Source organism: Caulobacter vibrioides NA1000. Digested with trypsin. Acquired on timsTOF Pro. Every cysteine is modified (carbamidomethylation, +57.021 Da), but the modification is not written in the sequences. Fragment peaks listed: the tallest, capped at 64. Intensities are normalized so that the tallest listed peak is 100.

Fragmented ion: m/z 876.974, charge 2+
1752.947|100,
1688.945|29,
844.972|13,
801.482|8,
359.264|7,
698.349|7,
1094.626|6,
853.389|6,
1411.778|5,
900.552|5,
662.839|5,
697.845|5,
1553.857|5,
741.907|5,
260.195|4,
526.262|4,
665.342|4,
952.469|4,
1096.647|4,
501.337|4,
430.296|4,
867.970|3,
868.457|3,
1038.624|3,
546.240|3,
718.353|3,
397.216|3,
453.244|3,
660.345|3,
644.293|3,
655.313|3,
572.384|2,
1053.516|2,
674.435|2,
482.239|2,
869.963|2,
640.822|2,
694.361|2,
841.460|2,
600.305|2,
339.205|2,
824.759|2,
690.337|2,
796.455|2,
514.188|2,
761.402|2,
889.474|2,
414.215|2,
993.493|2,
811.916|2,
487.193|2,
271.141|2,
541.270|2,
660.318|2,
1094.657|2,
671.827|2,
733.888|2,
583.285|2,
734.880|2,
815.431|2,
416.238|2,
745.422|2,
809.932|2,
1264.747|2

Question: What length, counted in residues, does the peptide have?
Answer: Peptide length = 18 residues.

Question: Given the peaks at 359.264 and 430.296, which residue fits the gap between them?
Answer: A difference of 71.032 is observed; it matches alanine (A), residue mass 71.037.

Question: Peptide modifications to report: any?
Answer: Yes. Modification(s): oxidation on M5.

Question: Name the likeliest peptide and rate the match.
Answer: AQAAM[Oxidation]GIGHVQTAAAVLK (secure)

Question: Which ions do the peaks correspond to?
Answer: 260.20 is y2, 271.14 is b3, 359.26 is y3, 430.30 is y4, 482.24 is b6-CH4SO, 501.34 is y5, 546.24 is b6, 572.38 is y6, 697.85 is b15²⁺, 698.35 is b15²⁺ M+1, 741.91 is y15²⁺, 801.48 is y8, 841.46 is y17²⁺, 844.97 is prec-CH4SO²⁺, 853.39 is b9, 867.97 is prec-H2O²⁺, 868.46 is prec-NH3²⁺, 900.55 is y9, 952.47 is b10, 1094.63 is y11, 1264.75 is y13, 1411.78 is y14, 1553.86 is y16, 1752.95 is prec

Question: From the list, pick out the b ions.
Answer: b3, b6, b9, b10 and b15.

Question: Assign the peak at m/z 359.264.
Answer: mz=359.264; ion=y3; description=the last 3 residues (VLK), charge 1+